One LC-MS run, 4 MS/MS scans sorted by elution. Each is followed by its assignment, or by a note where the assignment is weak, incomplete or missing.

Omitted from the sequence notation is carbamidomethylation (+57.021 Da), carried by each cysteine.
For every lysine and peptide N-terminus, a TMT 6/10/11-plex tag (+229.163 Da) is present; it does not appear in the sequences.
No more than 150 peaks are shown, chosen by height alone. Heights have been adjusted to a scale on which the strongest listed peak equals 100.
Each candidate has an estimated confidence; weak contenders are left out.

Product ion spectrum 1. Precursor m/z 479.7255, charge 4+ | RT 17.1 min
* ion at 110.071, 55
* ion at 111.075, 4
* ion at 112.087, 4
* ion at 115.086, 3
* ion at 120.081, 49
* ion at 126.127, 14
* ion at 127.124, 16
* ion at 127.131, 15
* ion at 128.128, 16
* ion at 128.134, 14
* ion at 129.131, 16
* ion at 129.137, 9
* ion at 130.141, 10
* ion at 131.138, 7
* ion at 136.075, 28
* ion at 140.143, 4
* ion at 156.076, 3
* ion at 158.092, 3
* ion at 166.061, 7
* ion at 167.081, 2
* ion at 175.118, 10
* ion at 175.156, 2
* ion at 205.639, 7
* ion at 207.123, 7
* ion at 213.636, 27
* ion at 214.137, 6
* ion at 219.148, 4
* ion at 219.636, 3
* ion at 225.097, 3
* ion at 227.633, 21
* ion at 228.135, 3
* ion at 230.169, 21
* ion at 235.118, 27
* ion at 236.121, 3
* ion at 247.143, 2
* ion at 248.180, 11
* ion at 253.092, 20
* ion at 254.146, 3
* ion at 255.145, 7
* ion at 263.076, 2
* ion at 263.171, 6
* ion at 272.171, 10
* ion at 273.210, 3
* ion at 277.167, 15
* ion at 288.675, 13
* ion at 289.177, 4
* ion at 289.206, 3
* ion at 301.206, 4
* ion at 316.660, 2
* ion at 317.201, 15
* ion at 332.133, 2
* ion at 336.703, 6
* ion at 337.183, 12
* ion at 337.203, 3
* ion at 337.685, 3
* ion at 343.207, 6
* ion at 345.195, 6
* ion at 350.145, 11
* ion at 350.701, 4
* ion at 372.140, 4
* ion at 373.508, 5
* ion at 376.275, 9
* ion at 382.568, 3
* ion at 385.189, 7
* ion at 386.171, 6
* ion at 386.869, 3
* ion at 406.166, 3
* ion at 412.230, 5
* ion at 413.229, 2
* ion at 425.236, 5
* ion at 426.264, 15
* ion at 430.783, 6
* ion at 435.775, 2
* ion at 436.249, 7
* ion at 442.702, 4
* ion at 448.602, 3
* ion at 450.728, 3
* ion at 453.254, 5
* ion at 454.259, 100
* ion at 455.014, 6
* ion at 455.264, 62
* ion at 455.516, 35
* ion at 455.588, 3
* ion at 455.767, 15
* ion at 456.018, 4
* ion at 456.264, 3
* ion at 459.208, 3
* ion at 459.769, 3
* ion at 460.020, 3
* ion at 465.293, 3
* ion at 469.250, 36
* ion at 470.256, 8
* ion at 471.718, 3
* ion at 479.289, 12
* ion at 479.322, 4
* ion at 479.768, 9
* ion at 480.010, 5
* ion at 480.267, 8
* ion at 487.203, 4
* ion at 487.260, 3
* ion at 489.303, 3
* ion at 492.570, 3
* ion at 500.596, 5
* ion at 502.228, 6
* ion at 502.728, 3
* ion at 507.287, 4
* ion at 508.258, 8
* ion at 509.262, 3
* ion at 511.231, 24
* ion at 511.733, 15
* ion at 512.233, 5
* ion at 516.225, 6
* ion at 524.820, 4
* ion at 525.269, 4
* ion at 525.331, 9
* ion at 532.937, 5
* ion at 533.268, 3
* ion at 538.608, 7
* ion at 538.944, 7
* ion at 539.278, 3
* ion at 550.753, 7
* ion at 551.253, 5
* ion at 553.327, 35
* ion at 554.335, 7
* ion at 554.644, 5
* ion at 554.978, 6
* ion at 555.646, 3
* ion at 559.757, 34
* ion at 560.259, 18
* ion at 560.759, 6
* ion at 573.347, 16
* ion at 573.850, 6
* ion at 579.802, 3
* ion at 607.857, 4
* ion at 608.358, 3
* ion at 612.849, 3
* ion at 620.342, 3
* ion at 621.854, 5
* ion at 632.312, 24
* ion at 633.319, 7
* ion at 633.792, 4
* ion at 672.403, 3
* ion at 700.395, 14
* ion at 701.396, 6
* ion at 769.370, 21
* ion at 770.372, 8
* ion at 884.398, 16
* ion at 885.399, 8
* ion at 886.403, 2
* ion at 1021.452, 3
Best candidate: SHVFPHDHYGS(ph)APR 99%
Formula: C80[13C]4H120N24[15N]O25P
Explained intensity: 68%
Bond coverage: 8 of 13
Residues the ladder does not order: P5-D7, H8-S11
Peaks accounted for: 175.118 y1, 272.171 y2, 343.207 y3, 406.166 y10+++, 317.201 b1, 454.259 b2, 227.633 b2++, 553.327 b3, 277.167 b3++, 700.395 b4, 350.701 b4++, 525.269 b7++, 158.092 y1-NH3, 255.145 y2-NH3, 412.230 y4-H3PO4, 469.250 y5-H3PO4, 632.312 y6-H3PO4, 316.660 y6-H3PO4++, 769.370 y7-H3PO4, 385.189 y7-H3PO4++, 884.398 y8-H3PO4, 442.702 y8-H3PO4++, 1021.452 y9-H3PO4, 511.231 y9-H3PO4++, 559.757 y10-H3PO4++, 436.249 b2-H2O, 289.206 a1, 426.264 a2, 525.331 a3, 672.403 a4, 207.123 int(PH-CO), 219.148 int(VF-CO), 225.097 int(HD-CO), 235.118 int(PH), 247.143 int(VF), 253.092 int(HD), 350.145 int(PHD), 487.203 int(PHDH), 110.071 immonium H, 112.087 immonium R-NH3, 120.081 immonium F, 136.075 immonium Y, 230.169 whole tag, 126.127 reporter ion, 127.124 reporter ion, 127.131 reporter ion, 128.128 reporter ion, 128.134 reporter ion, 129.131 reporter ion, 129.137 reporter ion, 130.141 reporter ion, 131.138 reporter ion, 111.075 immonium H isotope, 228.135 b2++ isotope, 236.121 int(PH) isotope, 413.229 y4-H3PO4 isotope, 455.264 b2 isotope, 470.256 y5-H3PO4 isotope, 511.733 y9-H3PO4++ isotope, 512.233 y9-H3PO4++ 2nd isotope, 554.335 b3 isotope, 560.259 y10-H3PO4++ isotope, 560.759 y10-H3PO4++ 2nd isotope, 633.319 y6-H3PO4 isotope, 701.396 b4 isotope, 770.372 y7-H3PO4 isotope, 885.399 y8-H3PO4 isotope, 886.403 y8-H3PO4 2nd isotope

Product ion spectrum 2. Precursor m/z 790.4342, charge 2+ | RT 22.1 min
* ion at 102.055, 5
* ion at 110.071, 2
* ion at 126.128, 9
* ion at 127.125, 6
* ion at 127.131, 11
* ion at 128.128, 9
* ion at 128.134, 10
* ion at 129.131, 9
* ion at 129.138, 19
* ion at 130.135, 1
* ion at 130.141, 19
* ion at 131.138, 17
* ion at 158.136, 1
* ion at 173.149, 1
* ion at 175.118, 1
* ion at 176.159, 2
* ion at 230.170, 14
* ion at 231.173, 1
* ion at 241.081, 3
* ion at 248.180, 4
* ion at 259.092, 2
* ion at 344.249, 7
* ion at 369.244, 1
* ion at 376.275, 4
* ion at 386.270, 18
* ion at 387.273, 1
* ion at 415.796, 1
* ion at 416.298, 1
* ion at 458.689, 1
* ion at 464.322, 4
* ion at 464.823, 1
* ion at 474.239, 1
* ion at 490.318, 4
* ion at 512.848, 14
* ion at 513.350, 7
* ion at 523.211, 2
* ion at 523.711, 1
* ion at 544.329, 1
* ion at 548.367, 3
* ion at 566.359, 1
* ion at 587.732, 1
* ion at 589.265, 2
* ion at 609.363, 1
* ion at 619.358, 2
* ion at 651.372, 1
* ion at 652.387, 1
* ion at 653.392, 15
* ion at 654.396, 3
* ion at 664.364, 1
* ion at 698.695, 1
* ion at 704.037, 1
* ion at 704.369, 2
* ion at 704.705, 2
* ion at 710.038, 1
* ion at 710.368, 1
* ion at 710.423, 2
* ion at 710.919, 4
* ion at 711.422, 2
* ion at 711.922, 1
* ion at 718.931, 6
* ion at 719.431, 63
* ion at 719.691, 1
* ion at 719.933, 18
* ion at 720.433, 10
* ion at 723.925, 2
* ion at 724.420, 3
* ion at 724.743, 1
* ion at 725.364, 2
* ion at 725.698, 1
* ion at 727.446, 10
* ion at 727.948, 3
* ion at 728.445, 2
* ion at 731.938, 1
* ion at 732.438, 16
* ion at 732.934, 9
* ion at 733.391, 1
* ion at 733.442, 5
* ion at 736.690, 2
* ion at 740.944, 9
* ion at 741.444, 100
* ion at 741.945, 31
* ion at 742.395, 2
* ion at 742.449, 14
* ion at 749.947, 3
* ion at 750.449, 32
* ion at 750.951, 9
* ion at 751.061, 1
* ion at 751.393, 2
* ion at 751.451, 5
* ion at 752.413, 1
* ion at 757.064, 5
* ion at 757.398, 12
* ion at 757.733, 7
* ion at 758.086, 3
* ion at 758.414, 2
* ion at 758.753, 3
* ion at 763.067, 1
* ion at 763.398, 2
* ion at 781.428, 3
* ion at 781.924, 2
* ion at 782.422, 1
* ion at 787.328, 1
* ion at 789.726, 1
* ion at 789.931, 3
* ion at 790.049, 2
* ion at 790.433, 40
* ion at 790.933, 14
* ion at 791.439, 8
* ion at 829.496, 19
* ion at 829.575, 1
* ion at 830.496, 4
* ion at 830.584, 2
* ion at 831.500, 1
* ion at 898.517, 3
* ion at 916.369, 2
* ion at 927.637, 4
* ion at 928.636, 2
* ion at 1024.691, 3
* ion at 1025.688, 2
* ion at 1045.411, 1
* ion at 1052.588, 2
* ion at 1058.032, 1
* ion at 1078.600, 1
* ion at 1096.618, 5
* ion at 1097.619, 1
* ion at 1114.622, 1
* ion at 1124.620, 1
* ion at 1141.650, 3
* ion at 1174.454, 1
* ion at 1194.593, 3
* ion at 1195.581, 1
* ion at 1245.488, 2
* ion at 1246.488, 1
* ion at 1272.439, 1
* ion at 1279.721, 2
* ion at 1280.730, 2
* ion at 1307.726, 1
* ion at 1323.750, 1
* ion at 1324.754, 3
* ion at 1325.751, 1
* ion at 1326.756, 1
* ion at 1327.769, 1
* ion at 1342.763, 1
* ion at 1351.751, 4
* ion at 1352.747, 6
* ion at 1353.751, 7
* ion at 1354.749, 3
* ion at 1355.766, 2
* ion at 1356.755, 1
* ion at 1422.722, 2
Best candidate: RPTS(ph)PLENK 95%; RPT(ph)SPLENK 5%
Localization is not certain.
Formula: C60[13C]8H117N16[15N]2O22P
Explained intensity: 57%
Bond coverage: 6 of 8
Residues the ladder does not order: P2-S4
Peaks accounted for (best match): 376.275 y1, 490.318 y2, 619.358 y3, 732.438 y4, 829.496 y5, 1194.593 y8, 386.270 b1, 898.517 y6-H3PO4, 1096.618 y8-H3PO4, 566.359 b3-H2O, 653.392 b4-H3PO4, 750.449 b5-H3PO4, 741.444 parent-H3PO4++, 781.428 parent-H2O++, 790.433 parent++, 102.055 immonium E, 230.170 whole tag, 126.128 reporter ion, 127.125 reporter ion, 127.131 reporter ion, 128.128 reporter ion, 128.134 reporter ion, 129.131 reporter ion, 129.138 reporter ion, 130.135 reporter ion, 130.141 reporter ion, 131.138 reporter ion, 231.173 whole tag isotope, 387.273 b1 isotope, 654.396 b4-H3PO4 isotope, 733.442 y4 isotope, 741.945 parent-H3PO4++ isotope, 742.449 parent-H3PO4++ 2nd isotope, 781.924 parent-H2O++ isotope, 782.422 parent-H2O++ 2nd isotope, 790.933 parent++ isotope, 791.439 parent++ 2nd isotope, 830.496 y5 isotope, 831.500 y5 2nd isotope, 1097.619 y8-H3PO4 isotope

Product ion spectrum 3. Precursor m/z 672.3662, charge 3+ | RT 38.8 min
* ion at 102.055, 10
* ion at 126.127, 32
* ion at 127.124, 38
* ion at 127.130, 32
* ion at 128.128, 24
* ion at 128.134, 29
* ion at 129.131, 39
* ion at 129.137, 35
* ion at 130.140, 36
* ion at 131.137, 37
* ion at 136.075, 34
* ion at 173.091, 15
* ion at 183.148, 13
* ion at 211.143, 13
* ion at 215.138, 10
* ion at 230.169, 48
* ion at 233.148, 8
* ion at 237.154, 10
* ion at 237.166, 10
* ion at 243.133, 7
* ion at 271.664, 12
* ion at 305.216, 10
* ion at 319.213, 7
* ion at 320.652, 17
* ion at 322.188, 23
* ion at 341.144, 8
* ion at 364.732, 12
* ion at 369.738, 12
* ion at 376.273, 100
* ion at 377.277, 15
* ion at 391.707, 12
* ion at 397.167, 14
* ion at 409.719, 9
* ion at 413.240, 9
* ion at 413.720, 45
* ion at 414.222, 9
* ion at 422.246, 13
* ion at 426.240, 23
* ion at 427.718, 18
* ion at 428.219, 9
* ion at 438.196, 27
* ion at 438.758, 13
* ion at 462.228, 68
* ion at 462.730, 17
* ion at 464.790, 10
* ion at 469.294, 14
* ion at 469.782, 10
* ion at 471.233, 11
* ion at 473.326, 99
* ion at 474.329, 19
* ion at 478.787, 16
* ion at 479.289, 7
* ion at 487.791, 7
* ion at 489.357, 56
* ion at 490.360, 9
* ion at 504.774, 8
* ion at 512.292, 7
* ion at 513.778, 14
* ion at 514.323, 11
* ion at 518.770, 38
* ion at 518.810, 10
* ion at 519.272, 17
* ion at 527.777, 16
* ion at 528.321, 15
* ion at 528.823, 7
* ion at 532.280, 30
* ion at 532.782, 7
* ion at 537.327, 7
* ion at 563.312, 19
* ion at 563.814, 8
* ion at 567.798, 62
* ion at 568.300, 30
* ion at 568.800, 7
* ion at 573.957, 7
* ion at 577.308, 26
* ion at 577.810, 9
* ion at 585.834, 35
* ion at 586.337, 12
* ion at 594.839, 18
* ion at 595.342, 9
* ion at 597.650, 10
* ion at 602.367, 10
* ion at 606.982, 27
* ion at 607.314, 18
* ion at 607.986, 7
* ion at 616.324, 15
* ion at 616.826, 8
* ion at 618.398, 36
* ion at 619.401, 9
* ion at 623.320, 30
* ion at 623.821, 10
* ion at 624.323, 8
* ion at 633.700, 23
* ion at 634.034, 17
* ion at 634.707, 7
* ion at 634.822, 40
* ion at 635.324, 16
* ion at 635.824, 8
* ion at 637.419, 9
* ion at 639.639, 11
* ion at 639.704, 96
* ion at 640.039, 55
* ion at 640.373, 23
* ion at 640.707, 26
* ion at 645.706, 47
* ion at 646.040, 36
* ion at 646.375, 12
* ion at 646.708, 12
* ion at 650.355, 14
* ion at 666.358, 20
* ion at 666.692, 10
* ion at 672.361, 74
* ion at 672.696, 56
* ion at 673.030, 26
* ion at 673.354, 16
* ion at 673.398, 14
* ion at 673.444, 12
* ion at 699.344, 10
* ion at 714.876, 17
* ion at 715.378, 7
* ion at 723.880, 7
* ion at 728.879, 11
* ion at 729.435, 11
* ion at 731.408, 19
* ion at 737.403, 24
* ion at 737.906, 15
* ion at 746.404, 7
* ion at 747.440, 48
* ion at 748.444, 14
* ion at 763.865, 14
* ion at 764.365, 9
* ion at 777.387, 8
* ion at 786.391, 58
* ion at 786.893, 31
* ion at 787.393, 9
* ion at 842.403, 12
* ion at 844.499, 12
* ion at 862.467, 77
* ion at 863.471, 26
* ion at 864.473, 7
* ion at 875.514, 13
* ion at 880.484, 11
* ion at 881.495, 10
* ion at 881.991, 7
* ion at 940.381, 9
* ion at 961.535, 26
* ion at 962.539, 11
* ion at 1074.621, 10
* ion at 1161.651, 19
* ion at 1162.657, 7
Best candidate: S(ph)RSTISLVDEEIK 75%; SRS(ph)TISLVDEEIK 20%
Localization is not certain.
Peaks accounted for (best match): 376.273 y1, 489.357 y2, 618.398 y3, 747.440 y4, 862.467 y5, 961.535 y6, 1074.621 y7, 1161.651 y8, 397.167 b1, 320.652 b3++, 427.718 b5++, 471.233 b6++, 527.777 b7++, 577.308 b8++, 634.822 b9++, 699.344 b10++, 763.865 b11++, 729.435 y4-H2O, 271.664 b3-H3PO4++, 322.188 b4-H3PO4++, 422.246 b6-H3PO4++, 462.228 b6-H2O++, 478.787 b7-H3PO4++, 518.770 b7-H2O++, 528.321 b8-H3PO4++, 585.834 b9-H3PO4++, 650.355 b10-H3PO4++, 714.876 b11-H3PO4++, 639.704 parent-H3PO4+++, 666.358 parent-H2O+++, 672.361 parent+++, 215.138 int(TI), 243.133 int(EI), 102.055 immonium E, 230.169 whole tag, 126.127 reporter ion, 127.124 reporter ion, 127.130 reporter ion, 128.128 reporter ion, 128.134 reporter ion, 129.131 reporter ion, 129.137 reporter ion, 130.140 reporter ion, 131.137 reporter ion, 377.277 y1 isotope, 428.219 b5++ isotope, 462.730 b6-H2O++ isotope, 479.289 b7-H3PO4++ isotope, 490.360 y2 isotope, 519.272 b7-H2O++ isotope, 528.823 b8-H3PO4++ isotope, 577.810 b8++ isotope, 586.337 b9-H3PO4++ isotope, 619.401 y3 isotope, 635.324 b9++ isotope, 635.824 b9++ 2nd isotope, 640.039 parent-H3PO4+++ isotope, 640.373 parent-H3PO4+++ 2nd isotope, 640.707 parent-H3PO4+++ 3rd isotope, 666.692 parent-H2O+++ isotope, 672.696 parent+++ isotope, 673.030 parent+++ 2nd isotope, 715.378 b11-H3PO4++ isotope, 748.444 y4 isotope, 764.365 b11++ isotope, 863.471 y5 isotope, 864.473 y5 2nd isotope, 962.539 y6 isotope, 1162.657 y8 isotope

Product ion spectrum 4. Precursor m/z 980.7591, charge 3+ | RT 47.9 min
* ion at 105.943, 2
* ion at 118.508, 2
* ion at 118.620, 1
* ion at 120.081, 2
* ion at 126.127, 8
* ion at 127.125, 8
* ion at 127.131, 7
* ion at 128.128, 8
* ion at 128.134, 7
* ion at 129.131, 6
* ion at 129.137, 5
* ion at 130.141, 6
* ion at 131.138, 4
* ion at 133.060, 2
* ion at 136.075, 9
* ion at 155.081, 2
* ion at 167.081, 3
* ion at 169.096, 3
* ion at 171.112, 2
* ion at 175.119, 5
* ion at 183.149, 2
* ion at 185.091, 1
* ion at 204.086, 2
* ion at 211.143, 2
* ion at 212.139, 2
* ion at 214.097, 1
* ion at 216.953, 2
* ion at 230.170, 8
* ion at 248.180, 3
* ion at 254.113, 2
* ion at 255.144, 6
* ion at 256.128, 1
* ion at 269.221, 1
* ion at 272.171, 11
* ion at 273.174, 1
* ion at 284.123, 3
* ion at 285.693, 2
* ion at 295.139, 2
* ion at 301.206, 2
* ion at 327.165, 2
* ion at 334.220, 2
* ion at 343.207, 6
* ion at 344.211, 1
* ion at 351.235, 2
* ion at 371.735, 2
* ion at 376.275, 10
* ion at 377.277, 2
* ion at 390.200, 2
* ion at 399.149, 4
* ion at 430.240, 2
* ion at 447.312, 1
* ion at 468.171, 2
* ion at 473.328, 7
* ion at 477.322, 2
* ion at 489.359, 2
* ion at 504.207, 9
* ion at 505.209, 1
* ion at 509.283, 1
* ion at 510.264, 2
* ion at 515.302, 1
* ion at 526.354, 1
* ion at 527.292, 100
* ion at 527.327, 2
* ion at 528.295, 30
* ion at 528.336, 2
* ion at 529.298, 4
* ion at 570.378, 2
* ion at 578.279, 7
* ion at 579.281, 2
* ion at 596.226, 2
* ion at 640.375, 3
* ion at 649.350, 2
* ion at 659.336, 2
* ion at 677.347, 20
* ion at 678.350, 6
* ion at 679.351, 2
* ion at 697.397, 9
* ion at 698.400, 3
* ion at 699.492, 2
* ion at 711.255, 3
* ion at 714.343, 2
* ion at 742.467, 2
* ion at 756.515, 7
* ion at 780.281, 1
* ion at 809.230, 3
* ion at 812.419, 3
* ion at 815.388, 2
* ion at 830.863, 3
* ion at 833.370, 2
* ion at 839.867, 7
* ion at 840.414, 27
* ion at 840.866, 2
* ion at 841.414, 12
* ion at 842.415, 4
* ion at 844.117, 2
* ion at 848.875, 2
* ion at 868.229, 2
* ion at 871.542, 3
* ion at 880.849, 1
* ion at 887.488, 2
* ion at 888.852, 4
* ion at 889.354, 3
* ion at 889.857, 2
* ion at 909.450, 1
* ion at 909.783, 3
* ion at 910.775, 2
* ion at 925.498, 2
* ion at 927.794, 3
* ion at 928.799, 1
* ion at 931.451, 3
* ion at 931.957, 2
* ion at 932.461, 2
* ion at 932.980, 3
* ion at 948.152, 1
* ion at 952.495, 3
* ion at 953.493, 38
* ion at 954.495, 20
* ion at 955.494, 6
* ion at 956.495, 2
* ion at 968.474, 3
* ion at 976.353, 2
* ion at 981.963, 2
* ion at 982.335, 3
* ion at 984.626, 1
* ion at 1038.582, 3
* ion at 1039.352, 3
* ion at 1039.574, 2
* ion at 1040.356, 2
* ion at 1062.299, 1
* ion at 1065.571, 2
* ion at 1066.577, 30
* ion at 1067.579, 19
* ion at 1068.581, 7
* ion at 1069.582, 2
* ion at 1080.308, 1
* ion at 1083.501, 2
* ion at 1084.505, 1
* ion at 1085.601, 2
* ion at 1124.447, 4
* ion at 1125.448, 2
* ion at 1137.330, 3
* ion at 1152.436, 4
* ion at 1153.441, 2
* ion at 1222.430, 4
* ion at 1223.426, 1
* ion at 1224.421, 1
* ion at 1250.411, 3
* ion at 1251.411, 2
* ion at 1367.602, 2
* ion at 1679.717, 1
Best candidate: CSTVYLLPGEDS(ph)QDS(ph)SDGIPSAPR 55%; CSTVYLLPGEDS(ph)QDSS(ph)DGIPSAPR 45%
Localization is not certain.
Peaks accounted for (best match): 175.119 y1, 272.171 y2, 343.207 y3, 430.240 y4, 527.292 y5, 640.375 y6, 697.397 y7, 812.419 y8, 390.200 b1, 578.279 b3, 677.347 b4, 840.414 b5, 953.493 b6, 1066.577 b7, 255.144 y2-NH3, 509.283 y5-H2O, 510.264 y5-NH3, 968.474 y10-H3PO4, 1083.501 y11-H3PO4, 888.852 y17-H3PO4++, 659.336 b4-H2O, 649.350 a4, 925.498 a6, 1038.582 a7, 155.081 int(PG), 167.081 int(PS-H2O), 169.096 int(AP), 171.112 int(GI), 183.149 int(LP-CO), 185.091 int(PS), 211.143 int(LP), 256.128 int(PSA), 284.123 int(PGE), 399.149 int(PGED), 136.075 immonium Y, 230.170 whole tag, 126.127 reporter ion, 127.125 reporter ion, 127.131 reporter ion, 128.128 reporter ion, 128.134 reporter ion, 129.131 reporter ion, 129.137 reporter ion, 130.141 reporter ion, 131.138 reporter ion, 273.174 y2 isotope, 344.211 y3 isotope, 528.295 y5 isotope, 529.298 y5 2nd isotope, 579.281 b3 isotope, 678.350 b4 isotope, 679.351 b4 2nd isotope, 698.400 y7 isotope, 841.414 b5 isotope, 842.415 b5 2nd isotope, 889.354 y17-H3PO4++ isotope, 889.857 y17-H3PO4++ 2nd isotope, 954.495 b6 isotope, 955.494 b6 2nd isotope, 956.495 b6 3rd isotope, 1067.579 b7 isotope, 1068.581 b7 2nd isotope, 1069.582 b7 3rd isotope, 1084.505 y11-H3PO4 isotope

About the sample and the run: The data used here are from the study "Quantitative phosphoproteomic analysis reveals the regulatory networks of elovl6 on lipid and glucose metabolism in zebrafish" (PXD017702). The sample under study is from Danio rerio. Liver lysis in 8 M urea, trypsin digestion, TMT labelling and pooling, high-pH reverse-phase fractionation into 6 fractions, IMAC phosphopeptide enrichment; nanoLC (EASY-nLC 1000) Q Exactive Plus DDA, HCD. The sample: material: liver; extract: IMAC phosphopeptide enrichment; tmt mix: wild type and elovl6 knockout livers. The peptides result from digestion with trypsin. Mass spectrometer: Q Exactive Plus. Fragmentation method: HCD.